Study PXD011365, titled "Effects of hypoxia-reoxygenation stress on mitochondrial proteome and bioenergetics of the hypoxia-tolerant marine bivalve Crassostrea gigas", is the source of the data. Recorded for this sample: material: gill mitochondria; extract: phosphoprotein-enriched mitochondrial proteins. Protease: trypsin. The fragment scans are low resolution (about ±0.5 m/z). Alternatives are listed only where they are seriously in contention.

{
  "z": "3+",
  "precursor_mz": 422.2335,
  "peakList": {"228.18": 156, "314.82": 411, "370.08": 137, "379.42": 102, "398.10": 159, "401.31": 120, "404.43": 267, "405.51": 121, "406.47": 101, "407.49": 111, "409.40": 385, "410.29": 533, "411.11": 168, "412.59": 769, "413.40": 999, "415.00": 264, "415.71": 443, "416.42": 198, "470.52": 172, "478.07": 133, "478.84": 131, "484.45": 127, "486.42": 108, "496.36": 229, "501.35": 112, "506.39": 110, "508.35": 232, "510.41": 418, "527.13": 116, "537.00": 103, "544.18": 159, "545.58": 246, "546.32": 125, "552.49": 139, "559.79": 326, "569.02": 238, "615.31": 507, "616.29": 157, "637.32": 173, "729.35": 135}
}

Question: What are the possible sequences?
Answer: LRKDDEVYVK [0.99]

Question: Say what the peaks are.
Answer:
y3+	409.40
y4+	508.35
y5+	637.32
b3+	398.10
b5++	314.82
b6++	379.42
b8++	510.41
b9++	559.79
y2-H2O+	228.18
b4-NH3+	496.36
parent-H2O+++	416.42

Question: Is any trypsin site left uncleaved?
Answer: After R2 and K3; 2 in total.

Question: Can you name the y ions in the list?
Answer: y3, y4 and y5.

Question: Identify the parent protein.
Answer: THD domain-containing protein (A0A8W8IJD5), residues 310 to 319 (shared; other genes: 7).